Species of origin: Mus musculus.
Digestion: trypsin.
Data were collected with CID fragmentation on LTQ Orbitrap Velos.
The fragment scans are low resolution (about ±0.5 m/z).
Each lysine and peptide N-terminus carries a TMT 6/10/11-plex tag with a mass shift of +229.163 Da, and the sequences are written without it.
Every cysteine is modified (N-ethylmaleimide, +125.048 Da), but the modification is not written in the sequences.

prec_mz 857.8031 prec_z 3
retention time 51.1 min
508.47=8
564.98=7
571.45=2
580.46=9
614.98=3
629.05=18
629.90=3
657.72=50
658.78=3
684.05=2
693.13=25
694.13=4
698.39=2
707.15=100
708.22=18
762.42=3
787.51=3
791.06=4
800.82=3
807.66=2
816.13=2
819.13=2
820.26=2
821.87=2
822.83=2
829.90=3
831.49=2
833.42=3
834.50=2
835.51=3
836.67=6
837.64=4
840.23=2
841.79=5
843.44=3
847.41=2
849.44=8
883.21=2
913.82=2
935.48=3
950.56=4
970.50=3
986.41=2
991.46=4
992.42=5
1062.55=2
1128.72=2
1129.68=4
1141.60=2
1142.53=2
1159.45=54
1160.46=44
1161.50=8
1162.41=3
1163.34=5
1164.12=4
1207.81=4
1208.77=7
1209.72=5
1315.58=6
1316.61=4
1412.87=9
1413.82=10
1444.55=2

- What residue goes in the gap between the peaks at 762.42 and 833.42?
  The step is 71.00; alanine (A) has residue mass 71.04 and matches it.

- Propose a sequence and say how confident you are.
  1) EKWLLQGVPAGTAEEEEAR: 99%

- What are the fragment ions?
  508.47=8 b4 2+
564.98=7 b5 2+
571.45=2 none
580.46=9 y11 2+
614.98=3 none
629.05=18 b6 2+
629.90=3 none
657.72=50 b7 2+
658.78=3 none
684.05=2 none
693.13=25 none
694.13=4 none
698.39=2 none
707.15=100 b8 2+
708.22=18 none
762.42=3 y6
787.51=3 none
791.06=4 b10 2+
800.82=3 none
807.66=2 none
816.13=2 none
819.13=2 none
820.26=2 none
821.87=2 none
822.83=2 none
829.90=3 none
831.49=2 none
833.42=3 y7
834.50=2 y7 13C
835.51=3 y16 2+
836.67=6 none
837.64=4 none
840.23=2 none
841.79=5 none
843.44=3 none
847.41=2 none
849.44=8 none
883.21=2 none
913.82=2 none
935.48=3 none
950.56=4 none
970.50=3 none
986.41=2 none
991.46=4 y9
992.42=5 none
1062.55=2 y10
1128.72=2 b5
1129.68=4 none
1141.60=2 none
1142.53=2 none
1159.45=54 y11
1160.46=44 y11 13C
1161.50=8 none
1162.41=3 none
1163.34=5 none
1164.12=4 none
1207.81=4 none
1208.77=7 none
1209.72=5 none
1315.58=6 y13
1316.61=4 y13 13C
1412.87=9 b8
1413.82=10 b8 13C
1444.55=2 none

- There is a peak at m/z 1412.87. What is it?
  Peak m/z 1412.87 -> b8: the first 8 residues (EKWLLQGV), charge 1+.